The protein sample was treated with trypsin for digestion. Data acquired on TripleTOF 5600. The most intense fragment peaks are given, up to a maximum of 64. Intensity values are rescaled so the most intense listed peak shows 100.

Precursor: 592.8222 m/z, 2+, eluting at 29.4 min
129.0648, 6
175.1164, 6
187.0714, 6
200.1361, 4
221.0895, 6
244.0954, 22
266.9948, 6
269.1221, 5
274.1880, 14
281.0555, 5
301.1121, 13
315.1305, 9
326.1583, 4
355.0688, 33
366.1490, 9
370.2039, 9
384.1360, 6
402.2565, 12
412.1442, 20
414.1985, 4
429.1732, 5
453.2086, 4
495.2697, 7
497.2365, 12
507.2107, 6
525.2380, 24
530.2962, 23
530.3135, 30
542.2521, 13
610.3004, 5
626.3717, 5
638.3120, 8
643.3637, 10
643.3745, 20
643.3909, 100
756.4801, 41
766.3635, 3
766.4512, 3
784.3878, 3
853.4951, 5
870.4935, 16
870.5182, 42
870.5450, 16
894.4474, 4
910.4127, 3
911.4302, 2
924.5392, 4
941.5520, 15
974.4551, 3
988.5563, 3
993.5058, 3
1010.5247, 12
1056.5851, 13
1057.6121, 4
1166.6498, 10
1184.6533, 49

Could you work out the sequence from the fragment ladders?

The uncharged mass of the precursor at m/z 592.8222 (2+) is 1183.630 Da.

y-ion ladder, read starting at the C-terminus, from H2O plus a proton (19.018):
y1 175.1164: +156.0986 = R
y2 274.1880: +99.0716 = V
y4 530.2962: +256.1082 = maybe Q + Q
y5 643.3909: +113.0947 = L/I
y6 756.4801: +113.0892 = L/I
y7 870.5182: +114.0381 = N
y8 941.5520: +71.0338 = A
y9 1056.5851: +115.0331 = D
From the final y ion to the whole peptide (MH+): 128.05 = a gap that may be Q, or A + G (this step gives no order)

b ions: N-terminus first, starting mass one proton (1.007):
b 129.0648: +128.0575 = a gap that may be Q, or A + G (this step gives no order)
b 244.0954: +115.0306 = D
b 315.1305: +71.0351 = A
b 429.1732: +114.0427 = N
b 542.2521: +113.0789 = L/I
b 1010.5247: +468.2726 = a gap, not read here
What remains between the final b ion and the whole peptide (MH+, less water)? 156.10 = R

Partial sequence: <128.0575>DANLL<256.1082>VR. L = Leu or Ile.

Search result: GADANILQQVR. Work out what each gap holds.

Gap 128.0575 -> GA (128.059)
Gap 256.1082 -> QQ (256.117)
Calculated mass 1183.631 Da; observed 1183.630 Da.

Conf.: 0.99
Marked peaks: b2 129.0648 | y1 175.1164 | int AD 187.0714 | b3 244.0954 | y2 274.1880 | int DAN 301.1121 | b4 315.1305 | b5-NH3 412.1442 | int DANI 414.1985 | b5 429.1732 | b6-NH3 525.2380 | y4 530.2962 | b6 542.2521 | y5-NH3 626.3717 | b7-NH3 638.3120 | y5 643.3909 | y6 756.4801 | b8-NH3 766.3635 | y7-NH3 853.4951 | y7 870.5182 | b9-NH3 894.4474 | y8-NH3 924.5392 | y8 941.5520 | b10-NH3 993.5058 | b10 1010.5247 | y9 1056.5851